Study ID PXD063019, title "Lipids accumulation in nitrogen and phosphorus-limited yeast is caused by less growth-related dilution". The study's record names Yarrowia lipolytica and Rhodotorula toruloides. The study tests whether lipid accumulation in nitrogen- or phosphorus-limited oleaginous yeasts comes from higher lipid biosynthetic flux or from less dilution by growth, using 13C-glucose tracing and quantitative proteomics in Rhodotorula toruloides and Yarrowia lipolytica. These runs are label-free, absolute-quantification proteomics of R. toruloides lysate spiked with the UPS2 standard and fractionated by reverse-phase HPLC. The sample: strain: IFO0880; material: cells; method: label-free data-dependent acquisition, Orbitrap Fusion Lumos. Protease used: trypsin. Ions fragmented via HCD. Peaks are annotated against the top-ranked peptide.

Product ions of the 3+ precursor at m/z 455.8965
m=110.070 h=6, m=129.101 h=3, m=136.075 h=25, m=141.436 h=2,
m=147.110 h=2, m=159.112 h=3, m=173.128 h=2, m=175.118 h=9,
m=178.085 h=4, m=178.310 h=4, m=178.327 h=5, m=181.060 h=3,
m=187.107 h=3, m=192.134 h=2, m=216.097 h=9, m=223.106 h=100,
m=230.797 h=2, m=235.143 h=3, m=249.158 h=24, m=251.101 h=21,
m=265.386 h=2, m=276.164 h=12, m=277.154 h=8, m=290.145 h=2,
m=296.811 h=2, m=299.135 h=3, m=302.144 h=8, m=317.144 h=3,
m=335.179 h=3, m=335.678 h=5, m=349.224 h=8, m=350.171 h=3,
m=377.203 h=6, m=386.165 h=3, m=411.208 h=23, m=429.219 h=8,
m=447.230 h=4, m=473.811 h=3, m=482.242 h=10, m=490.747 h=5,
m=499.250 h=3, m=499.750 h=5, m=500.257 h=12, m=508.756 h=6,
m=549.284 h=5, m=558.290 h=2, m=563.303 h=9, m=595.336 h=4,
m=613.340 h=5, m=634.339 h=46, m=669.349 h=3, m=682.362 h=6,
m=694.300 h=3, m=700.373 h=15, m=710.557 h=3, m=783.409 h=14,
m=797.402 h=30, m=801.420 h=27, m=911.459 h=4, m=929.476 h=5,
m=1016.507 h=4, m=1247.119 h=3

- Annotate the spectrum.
  110.070 -> immonium H, 136.075 -> immonium Y, 159.112 -> VS-CO internal, 175.118 -> y1, 187.107 -> VS internal, 216.097 -> SQ internal, 223.106 -> a2, 251.101 -> b2, 276.164 -> y2, 299.135 -> SQT-H2O internal, 317.144 -> SQT internal, 350.171 -> b3, 411.208 -> y3-H2O, 429.219 -> y3, 482.242 -> y4-H2O, 499.750 -> y9-H2O²⁺, 500.257 -> y4, 508.756 -> y9²⁺, 549.284 -> y10-H2O²⁺, 558.290 -> y10²⁺, 595.336 -> y5-H2O, 613.340 -> y5, 682.362 -> y6-H2O, 700.373 -> y6, 783.409 -> y7-H2O, 801.420 -> y7, 911.459 -> y8-H2O, 929.476 -> y8, 1016.507 -> y9

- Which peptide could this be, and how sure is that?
  SYVSQTSIAH[Oxidation]TR
Estimated confidence: fairly high